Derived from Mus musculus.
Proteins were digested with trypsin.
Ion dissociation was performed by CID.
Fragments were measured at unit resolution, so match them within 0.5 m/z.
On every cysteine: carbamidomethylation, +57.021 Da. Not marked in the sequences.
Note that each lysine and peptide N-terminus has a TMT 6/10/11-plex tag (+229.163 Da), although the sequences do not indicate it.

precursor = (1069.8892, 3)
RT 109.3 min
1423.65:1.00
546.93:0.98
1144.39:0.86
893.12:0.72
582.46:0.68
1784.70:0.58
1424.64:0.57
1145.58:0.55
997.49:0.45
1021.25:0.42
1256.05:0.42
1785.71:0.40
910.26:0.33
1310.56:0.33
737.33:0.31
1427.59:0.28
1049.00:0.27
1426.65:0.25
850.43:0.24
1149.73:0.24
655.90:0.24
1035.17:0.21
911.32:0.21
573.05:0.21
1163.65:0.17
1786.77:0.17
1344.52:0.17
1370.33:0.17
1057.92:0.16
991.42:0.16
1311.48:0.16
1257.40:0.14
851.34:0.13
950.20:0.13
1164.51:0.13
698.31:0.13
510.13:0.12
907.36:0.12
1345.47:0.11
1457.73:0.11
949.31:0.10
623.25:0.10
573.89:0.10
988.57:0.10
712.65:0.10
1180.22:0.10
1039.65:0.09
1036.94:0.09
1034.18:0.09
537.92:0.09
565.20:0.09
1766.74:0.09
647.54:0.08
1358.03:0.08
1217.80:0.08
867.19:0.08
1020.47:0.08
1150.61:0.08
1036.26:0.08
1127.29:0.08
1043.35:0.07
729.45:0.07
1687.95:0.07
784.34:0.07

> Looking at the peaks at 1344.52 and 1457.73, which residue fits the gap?
The spacing of 113.21 matches leucine or isoleucine (L/I), whose residue mass is 113.08.

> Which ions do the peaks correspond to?
698.31 -> y6, 910.26 -> y8, 1144.39 -> y10, 1257.40 -> y11, 1344.52 -> y12, 1457.73 -> y13, 729.45 -> y13++, 1784.70 -> y16, 893.12 -> y16++, 949.31 -> y17++, 1358.03 -> y26++, 565.20 -> b3, 737.33 -> b5, 850.43 -> b6, 907.36 -> b7, 1163.65 -> b10, 1310.56 -> b11, 655.90 -> b11++, 1423.65 -> b12, 1149.73 -> b20++, 1256.05 -> b22++, 1370.33 -> b24++, 1426.65 -> b25++, 997.49 -> b26+++, 1127.29 -> y10-NH3, 1766.74 -> y16-H2O, 851.34 -> b6 iso1, 911.32 -> y8 iso1, 1145.58 -> y10 iso1, 1164.51 -> b10 iso1, 1311.48 -> b11 iso1, 1345.47 -> y12 iso1, 1424.64 -> b12 iso1, 1785.71 -> y16 iso1

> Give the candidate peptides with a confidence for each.
TYATALGQGAFLPTELSLPHPDTQIHAE
Match confidence: 0.99

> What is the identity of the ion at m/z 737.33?
Assignment for m/z 737.33: b5, i.e. the first 5 residues (TYATA), charge 1+.

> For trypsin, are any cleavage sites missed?
No.

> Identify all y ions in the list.
y6, y8, y10, y11, y12, y13, y16, y17 and y26.